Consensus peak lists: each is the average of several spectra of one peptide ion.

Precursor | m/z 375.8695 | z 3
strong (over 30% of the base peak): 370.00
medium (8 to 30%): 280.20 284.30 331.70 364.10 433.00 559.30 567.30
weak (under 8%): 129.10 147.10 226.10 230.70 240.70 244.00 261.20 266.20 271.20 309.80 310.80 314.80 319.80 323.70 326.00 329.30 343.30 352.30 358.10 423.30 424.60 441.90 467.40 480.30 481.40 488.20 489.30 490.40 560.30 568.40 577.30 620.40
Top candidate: DKPFASGYLK
Reliability: secure, 99%
Modified residues: none
Formula: C53H80N12O15
Matched intensity: 69%
Bond coverage: 6 of 9
Source protein: Vitellogenin-1 (VTG1, P87498)
Location: 723-732
Order not fixed by the main ion series: D1-K2, P3-F4, Y8-L9
Annotated peaks: p-H2O+++ (370.00); y5++ (284.30); y9-H2O+++ (331.70); b5++ (280.20); y5 (567.30); b5 (559.30); b6++ (323.70); b2-H2O (226.10); y4 (480.30); b4 (488.20); y6-H2O++ (310.80); b7-H2O++ (343.30); b9++ (490.40); y3 (423.30); b2 (244.00); y5 isotope (568.40); b5 isotope (560.30); b4 isotope (489.30)

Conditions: Material from Gallus gallus was analysed. Method used for fragmentation: CID. Expect fragment mass errors of up to 0.5 m/z.